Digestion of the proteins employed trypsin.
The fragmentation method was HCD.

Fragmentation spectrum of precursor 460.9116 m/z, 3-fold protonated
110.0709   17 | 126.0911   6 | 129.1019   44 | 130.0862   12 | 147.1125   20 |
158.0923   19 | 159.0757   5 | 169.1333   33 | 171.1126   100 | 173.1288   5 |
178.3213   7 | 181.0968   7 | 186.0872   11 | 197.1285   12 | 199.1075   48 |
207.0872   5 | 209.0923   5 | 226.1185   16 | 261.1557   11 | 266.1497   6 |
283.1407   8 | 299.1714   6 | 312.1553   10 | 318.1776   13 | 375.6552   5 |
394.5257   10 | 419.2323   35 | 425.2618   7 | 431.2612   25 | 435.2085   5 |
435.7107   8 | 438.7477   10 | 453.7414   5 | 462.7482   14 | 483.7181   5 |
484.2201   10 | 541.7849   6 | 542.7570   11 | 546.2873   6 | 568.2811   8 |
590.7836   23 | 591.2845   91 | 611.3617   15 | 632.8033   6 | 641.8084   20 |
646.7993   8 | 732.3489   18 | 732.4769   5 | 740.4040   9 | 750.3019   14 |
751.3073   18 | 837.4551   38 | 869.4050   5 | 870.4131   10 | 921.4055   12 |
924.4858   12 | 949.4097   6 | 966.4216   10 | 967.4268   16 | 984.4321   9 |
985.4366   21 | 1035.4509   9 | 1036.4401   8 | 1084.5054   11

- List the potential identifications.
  {"NALSASPESVHLR": 0.99}

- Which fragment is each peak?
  {"110.0709": "imm(H)", "158.0923": "a2", "186.0872": "b2", "299.1714": "b3", "419.2323": "y7 2+", "425.2618": "y3", "453.7414": "y8-H2O 2+", "462.7482": "y8 2+", "541.7849": "y10 2+", "611.3617": "y5", "740.4040": "y6", "837.4551": "y7", "924.4858": "y8"}